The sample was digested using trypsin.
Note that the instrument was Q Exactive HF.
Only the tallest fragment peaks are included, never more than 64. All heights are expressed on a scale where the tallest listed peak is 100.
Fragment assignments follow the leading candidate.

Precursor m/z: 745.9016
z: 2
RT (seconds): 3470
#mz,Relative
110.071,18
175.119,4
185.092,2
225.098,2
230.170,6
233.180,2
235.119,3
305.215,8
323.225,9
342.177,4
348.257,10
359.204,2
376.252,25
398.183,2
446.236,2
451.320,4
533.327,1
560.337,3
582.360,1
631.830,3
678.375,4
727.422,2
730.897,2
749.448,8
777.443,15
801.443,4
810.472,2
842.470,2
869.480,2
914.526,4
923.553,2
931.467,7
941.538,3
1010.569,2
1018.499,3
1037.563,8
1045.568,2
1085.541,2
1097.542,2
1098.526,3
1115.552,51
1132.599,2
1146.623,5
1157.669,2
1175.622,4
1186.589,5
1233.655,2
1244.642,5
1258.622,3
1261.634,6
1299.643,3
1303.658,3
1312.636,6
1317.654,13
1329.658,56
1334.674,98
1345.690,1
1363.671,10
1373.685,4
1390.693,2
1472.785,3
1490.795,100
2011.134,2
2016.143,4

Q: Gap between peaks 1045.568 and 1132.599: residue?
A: For a gap of 87.031, the match is serine (S), with residue mass 87.032.

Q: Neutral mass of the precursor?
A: It comes to 1489.789 Da, via (m/z − 1.00728) × 2.

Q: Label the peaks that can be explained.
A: 175.119 y1+ +R | 359.204 y3+ +PS | 446.236 y4+ +S | 931.467 y9+ | 1018.499 y10+ +S | 1115.552 y11+ +P | 376.252 b1+ +(tmtpro)-A | 560.337 b3+ +PS | 801.443 b6+ +PSG | 914.526 b7+ +L | 1045.568 b8+ +M | 1132.599 b9+ +S | 342.177 y3-NH3+ | 1097.542 y11-H2O+ | 1098.526 y11-NH3+ | 348.257 a1+ | 1490.795 precursor+ | 305.215 cleaved tag

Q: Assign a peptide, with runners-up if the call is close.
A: (tmtpro)-APSPSGLMSPSR [very strong, 99%]

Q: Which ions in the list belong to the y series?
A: y1, y3, y4, y9, y10 and y11.

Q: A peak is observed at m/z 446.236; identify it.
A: m/z 446.236 is due to y4+, that is, the last 4 residues (SPSR), charge 1+.